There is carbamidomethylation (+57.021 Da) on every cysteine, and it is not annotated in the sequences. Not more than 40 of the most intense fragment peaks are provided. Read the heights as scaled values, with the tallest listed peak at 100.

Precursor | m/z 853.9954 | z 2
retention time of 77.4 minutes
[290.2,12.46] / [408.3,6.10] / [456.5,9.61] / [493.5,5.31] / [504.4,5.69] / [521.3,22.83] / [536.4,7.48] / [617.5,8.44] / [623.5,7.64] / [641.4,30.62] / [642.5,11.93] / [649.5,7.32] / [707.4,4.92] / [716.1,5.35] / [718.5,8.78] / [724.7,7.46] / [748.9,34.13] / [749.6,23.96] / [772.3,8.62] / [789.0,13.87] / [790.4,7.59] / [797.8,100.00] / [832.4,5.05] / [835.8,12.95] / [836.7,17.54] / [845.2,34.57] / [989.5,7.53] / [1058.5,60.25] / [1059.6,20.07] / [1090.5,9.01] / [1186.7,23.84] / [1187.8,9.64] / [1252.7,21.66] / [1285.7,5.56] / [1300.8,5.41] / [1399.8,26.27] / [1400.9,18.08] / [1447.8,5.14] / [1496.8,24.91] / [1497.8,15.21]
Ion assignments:
290.2	b3-18
493.5	a5
504.4	b5-17
521.3	b5
617.5	y5
649.5	b6
718.5	y6
748.9	y13(2+)
797.8	y14(2+)
845.2	parent-18(2+)
989.5	b9
1058.5	y9
1059.6	y9 isotope
1090.5	b10
1186.7	y10
1285.7	y11
1300.8	b12
1399.8	y12
1400.9	y12 isotope
1447.8	b13
1496.8	y13
1497.8	y13 isotope
Best match: LPPNVKPNETPIFLK - 99%
PTMs: none | Formula: C81H131N19O21 | Calculated mass: 1705.9767 Da | Intensity explained: 68% | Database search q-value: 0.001 | Observed mass: 1705.976 Da

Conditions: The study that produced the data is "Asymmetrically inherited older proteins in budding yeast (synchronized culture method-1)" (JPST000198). Source organism: Saccharomyces cerevisiae. Experimental condition: material: daughter cells; treatment: alpha-factor synchronization; time: one cell cycle after G1 release; fraction: fraction 23. The digesting enzyme was trypsin. Source instrument: LTQ Orbitrap. Fragment masses are of low resolution, good to about 0.5 m/z.